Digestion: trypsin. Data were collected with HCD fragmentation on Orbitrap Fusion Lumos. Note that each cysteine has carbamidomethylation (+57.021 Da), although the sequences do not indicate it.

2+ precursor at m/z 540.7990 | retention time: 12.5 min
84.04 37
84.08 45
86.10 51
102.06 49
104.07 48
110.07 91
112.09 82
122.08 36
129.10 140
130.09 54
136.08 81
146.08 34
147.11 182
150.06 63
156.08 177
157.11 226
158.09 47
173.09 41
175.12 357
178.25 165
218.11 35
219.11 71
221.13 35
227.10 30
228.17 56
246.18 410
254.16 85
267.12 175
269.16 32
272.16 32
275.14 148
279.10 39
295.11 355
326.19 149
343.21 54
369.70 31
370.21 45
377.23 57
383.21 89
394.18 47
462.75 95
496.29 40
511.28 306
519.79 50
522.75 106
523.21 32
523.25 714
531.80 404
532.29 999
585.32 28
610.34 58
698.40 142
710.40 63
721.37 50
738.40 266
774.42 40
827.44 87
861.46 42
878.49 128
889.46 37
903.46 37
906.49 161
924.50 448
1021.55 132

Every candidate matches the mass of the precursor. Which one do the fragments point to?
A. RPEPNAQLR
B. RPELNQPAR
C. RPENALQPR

Best fit: B
Matched b and y ions: 8 for A, 14 for B and 8 for C.

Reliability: confident
Ions assigned: immonium E-H2O = 84.04, immonium L/I = 86.10, immonium E = 102.06, immonium R-NH3 = 112.09, y1-H2O = 157.11, y1-NH3 = 158.09, y1 = 175.12, int. PE = 227.10, b2 = 254.16, y3-NH3 = 326.19, y3 = 343.21, b6^2 = 369.70, b3 = 383.21, y8^2 = 462.75, b4 = 496.29, prec-H2O^2 = 531.80, prec-NH3^2 = 532.29, y5 = 585.32, b5 = 610.34, y6 = 698.40, a6 = 710.40, b6-NH3 = 721.37, b6 = 738.40, y7 = 827.44, a8 = 878.49, b8-NH3 = 889.46, b8 = 906.49, y8 = 924.50